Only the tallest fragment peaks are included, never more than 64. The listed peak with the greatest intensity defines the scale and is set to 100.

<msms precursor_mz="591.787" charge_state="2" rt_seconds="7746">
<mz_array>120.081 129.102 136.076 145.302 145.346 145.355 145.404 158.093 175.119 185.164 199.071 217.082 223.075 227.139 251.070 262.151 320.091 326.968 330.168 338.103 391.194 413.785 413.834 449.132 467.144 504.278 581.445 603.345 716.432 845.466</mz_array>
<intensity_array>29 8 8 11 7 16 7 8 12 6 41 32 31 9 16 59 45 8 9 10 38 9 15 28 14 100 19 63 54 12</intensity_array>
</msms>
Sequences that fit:
- C[+47.9847]VSELVIESR [fairly confident]
Formula: C47H83N13O20S; Monoisotopic mass: 1181.5598 Da; Protein match: Nuclear pore complex protein Nup93 (NUP93, Q8N1F7); Protein's organism: Homo sapiens; Observed mass: 1181.559 Da; Order taken from the database: C1-V2
Peak annotations: 158.093 (y1-NH3), 175.119 (y1), 199.071 (internal-SE-H2O), 217.082 (internal-SE), 223.075 (a2), 251.070 (b2), 262.151 (y2), 320.091 (b3-H2O), 330.168 (internal-SEL), 338.103 (b3), 391.194 (y3), 449.132 (b4-H2O), 467.144 (b4), 504.278 (y4), 603.345 (y5), 716.432 (y6), 845.466 (y7)

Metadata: Sample: Homo sapiens. Sample conditions: strain: Caco2; material: cell lysate immunoprecipitate; genotype: control; treatment: anti-KIF11 immunoprecipitation. Protease used: trypsin. These are HCD spectra acquired on Q Exactive HF.